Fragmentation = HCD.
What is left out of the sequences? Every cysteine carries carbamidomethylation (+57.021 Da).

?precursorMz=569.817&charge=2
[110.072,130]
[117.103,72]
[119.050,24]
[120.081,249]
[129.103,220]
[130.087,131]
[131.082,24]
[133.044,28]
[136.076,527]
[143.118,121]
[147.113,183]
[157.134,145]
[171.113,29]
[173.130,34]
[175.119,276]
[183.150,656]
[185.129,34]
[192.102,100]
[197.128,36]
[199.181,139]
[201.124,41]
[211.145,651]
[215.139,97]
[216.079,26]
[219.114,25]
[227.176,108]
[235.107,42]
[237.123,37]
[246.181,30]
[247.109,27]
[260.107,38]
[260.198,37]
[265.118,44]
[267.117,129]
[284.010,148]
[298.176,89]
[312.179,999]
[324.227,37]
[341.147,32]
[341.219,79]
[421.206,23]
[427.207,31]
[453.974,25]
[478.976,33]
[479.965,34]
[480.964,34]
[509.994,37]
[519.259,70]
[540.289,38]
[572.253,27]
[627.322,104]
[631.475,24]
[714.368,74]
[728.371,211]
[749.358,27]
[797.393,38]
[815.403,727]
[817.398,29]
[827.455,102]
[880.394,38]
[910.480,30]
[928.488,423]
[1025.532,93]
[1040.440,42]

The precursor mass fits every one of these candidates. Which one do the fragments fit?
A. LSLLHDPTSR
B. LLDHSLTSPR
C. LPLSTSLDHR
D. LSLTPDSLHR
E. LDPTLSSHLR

LPLSTSLDHR (C). In terms of matched b and y ions, the counts are 3 for A, 3 for B, 12 for C, 7 for D and 3 for E.

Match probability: 99%
Labelled peaks: 110.072 H immonium, 173.130 LS-CO internal, 175.119 y1+, 183.150 a2+, 201.124 LS internal, 211.145 b2+, 298.176 PLS internal, 312.179 y2+, 324.227 b3+, 427.207 y3+, 540.289 y4+, 627.322 y5+, 728.371 y6+, 797.393 y7-H2O+, 815.403 y7+, 827.455 b8+, 910.480 y8-H2O+, 928.488 y8+, 1025.532 y9+